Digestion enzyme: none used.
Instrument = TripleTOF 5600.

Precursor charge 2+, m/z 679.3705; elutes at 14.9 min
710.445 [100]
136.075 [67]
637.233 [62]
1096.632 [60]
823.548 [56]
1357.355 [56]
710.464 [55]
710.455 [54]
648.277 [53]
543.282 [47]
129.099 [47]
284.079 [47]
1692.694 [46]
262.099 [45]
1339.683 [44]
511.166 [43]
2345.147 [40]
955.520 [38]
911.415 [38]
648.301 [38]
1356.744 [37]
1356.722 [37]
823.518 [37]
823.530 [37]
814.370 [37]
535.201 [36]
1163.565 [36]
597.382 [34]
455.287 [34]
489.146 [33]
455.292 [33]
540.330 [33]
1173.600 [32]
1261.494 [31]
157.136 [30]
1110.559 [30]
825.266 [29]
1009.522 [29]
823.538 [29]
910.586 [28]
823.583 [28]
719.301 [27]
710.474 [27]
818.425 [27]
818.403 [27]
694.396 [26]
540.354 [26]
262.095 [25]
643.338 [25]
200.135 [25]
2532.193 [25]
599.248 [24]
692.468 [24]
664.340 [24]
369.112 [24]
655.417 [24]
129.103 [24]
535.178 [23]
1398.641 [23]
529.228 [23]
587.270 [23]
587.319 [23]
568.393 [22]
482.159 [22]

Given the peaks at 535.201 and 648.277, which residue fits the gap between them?
The spacing comes out at 113.076. That corresponds to leucine or isoleucine (L/I), residue mass 113.084.

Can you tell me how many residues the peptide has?
Peptide length = 14 residues.

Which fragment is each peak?
157.136 a2 | 262.099 y2 | 535.201 y5 | 540.330 b12-NH3(2+) | 540.354 b6 | 543.282 y11-NH3(2+) | 587.319 y12(2+) | 597.382 b7 | 648.277 y6 | 692.468 b8-H2O | 710.455 b8 | 818.403 y8 | 823.538 b9 | 910.586 b10 | 1096.632 b12 | 1173.600 y12

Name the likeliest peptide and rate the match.
1. AIAKGVGIISEGNE - high, 99%

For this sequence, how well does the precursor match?
The theoretical m/z is 679.3697, which gives an error of +1.1 ppm.

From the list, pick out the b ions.
b6, b7, b8, b9, b10 and b12.

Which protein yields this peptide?
Sodium/potassium-transporting ATPase subunit alpha-1 (ATP1A1, P05023), residues 626 to 639 (shared; other genes: 2).

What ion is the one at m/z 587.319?
At m/z 587.319: y12(2+), corresponding to the last 12 residues (AKGVGIISEGNE), charge 2+.